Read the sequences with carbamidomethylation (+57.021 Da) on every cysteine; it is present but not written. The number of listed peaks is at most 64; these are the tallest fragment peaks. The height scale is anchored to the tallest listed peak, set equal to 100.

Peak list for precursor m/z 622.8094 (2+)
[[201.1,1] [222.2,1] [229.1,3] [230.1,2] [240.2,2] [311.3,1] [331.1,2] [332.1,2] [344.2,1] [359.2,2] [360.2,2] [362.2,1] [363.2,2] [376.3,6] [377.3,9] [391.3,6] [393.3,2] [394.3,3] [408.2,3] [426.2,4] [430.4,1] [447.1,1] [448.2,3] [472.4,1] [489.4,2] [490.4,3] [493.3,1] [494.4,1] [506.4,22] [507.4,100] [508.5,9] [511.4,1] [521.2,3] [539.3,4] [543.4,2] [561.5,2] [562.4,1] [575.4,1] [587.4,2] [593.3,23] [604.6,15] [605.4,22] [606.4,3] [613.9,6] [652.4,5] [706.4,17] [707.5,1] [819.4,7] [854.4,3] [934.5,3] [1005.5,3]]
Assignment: [Gln->pyro-Glu]-QKADLLSDSER - 99%
Chemical formula: C51H85N15O21 | Calculated mass: 1243.6044 Da | Bond coverage: 7 of 10 | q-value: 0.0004 | From protein: ATP synthase (Os02g0131300, A3A2T4) | Species: Oryza sativa
Fragment ions:
| m/z | ion |
|---|---|
| 391.3 | y3 |
| 506.4 | y4 |
| 593.3 | y5 |
| 706.4 | y6 |
| 819.4 | y7 |
| 934.5 | y8 |
| 1005.5 | y9 |
| 426.2 | b4 |
| 539.3 | b5 |
| 652.4 | b6 |
| 854.4 | b8 |
| 408.2 | b4-18 |
| 521.2 | b5-18 |
| 613.9 | precursor-18(2+) |
| 707.5 | y6 isotope |

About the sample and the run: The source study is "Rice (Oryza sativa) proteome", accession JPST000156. The biological source of the sample is Oryza sativa. Recorded for this sample: material: undifferentiated cultured cells; extract: tryptic digest. Protease used: trypsin. MS/MS acquired on LTQ Orbitrap. MS2 resolution: low (0.5 m/z tolerance).